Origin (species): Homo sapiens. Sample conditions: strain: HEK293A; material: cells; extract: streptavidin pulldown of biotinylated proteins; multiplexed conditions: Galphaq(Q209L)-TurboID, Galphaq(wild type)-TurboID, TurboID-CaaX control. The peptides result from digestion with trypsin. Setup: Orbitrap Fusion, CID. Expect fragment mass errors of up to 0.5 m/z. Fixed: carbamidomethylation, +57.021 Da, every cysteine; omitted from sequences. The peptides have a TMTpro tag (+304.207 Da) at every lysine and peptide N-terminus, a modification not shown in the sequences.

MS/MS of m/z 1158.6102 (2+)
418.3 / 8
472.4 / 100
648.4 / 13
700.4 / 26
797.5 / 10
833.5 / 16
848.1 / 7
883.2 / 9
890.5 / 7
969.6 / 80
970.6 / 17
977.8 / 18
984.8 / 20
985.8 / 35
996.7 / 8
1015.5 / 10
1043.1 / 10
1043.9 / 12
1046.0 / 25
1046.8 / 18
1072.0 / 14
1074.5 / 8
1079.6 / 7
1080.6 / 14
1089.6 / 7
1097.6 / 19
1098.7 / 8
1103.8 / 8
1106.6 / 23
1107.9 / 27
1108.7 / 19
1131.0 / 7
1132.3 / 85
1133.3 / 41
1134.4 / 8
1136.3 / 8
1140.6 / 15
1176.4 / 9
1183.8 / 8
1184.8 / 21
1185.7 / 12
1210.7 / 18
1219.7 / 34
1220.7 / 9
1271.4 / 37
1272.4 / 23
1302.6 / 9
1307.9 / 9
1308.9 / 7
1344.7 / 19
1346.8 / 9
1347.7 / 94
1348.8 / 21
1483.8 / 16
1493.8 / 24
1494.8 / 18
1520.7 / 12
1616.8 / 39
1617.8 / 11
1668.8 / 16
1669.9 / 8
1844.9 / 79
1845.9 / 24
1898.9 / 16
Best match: LTEGQGSEIQPGDLDPLSR
How sure: 99%
PTMs: only the fixed ones; Formula: C92[13C]7H163N25[15N]2O36; Explained intensity: 54%; Protein: MAX gene-associated protein (MGA, Q8IWI9); Residues: 294-312; Species: Homo sapiens; Neutral mass: 2315.206 Da
Fragment ions:
418.3	b1
472.4	y4
648.4	b3
700.4	y6
797.5	y7-H2O or y15-H2O²⁺
833.5	b5
890.5	b6
969.6	y9
970.6	y9 M+1
1079.6	y10-H2O
1080.6	y10-NH3
1089.6	b8-NH3
1097.6	y10
1098.7	y10 M+1
1106.6	b8
1210.7	y11
1219.7	b9
1220.7	b9 M+1
1347.7	b10
1348.8	b10 M+1
1483.8	y14
1616.8	b13
1617.8	b13 M+1
1668.8	y16
1669.9	y16 M+1
1844.9	b15
1845.9	b15 M+1
1898.9	y18